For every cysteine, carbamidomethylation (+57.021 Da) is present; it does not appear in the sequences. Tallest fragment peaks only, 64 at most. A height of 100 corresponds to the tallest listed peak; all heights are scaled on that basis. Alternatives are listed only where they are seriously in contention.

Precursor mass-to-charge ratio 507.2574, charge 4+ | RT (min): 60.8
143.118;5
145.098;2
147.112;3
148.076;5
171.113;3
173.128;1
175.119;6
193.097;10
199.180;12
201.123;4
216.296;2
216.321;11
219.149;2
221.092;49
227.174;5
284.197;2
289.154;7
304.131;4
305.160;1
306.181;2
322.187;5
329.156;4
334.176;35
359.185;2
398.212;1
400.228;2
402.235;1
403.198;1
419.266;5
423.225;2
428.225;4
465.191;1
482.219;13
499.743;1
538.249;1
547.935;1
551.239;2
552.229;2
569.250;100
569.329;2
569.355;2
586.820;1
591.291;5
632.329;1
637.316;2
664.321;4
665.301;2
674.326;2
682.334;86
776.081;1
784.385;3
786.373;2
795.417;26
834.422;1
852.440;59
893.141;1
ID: GRDVYTAGIATHFVDFEK (fairly confident, 90%)
Formula: C92H136N24O28; Precursor error: +2.4 ppm; Explained intensity: 6%; Bonds covered: 9 of 17; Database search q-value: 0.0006; Protein: 3-hydroxyisobutyryl-CoA hydrolase, mitochondrial (HIBCH, Q2HJ73); Location: 204-221; Organism: Bos taurus; Precursor neutral mass: 2025.000 Da; Order not shown by the fragments: G1-D3, T6-A7, G8-H12, F16-E17
Ion assignments: 147.11 is y_1 | 329.16 is b_3 | 400.23 is a_4 | 423.23 is y_3 | 428.23 is b_4 | 538.25 is y_4 | 591.29 is b_5 | 632.33 is y_11²⁺ | 637.32 is y_5 | 674.33 is b_6-H2O | 784.39 is y_6

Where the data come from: The origin of the sample is Bos taurus. Recorded for this sample: material: anterior pituitary; treatment: high plane of nutrition; time: 21 weeks of age. The proteins were cleaved with trypsin. The instrument was Q Exactive HF, and the fragmentation method was HCD.